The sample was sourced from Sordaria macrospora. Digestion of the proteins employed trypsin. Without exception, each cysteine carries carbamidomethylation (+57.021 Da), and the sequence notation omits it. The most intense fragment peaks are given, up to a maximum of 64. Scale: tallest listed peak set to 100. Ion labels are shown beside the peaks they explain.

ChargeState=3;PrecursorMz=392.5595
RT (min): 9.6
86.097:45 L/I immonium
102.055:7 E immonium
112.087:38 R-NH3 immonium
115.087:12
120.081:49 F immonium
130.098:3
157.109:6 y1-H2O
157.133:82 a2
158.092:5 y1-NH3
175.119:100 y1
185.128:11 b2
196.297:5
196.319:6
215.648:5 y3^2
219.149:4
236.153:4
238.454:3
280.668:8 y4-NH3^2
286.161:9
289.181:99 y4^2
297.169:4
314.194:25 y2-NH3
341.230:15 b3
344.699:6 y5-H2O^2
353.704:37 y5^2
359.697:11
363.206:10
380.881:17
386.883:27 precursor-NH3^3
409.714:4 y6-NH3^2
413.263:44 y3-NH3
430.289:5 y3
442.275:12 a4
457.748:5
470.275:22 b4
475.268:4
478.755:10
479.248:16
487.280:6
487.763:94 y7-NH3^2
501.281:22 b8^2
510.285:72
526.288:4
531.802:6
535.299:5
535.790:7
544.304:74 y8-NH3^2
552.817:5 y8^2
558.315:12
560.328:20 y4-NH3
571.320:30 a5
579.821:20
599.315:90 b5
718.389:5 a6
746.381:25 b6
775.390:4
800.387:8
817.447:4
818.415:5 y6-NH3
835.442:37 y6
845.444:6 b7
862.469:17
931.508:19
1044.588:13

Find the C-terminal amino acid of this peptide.
It is arginine (R).

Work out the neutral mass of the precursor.
Result 1174.657 Da; calc: (m/z − 1.00728) × 3.

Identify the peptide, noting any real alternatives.
- ALREEFVRR, 99%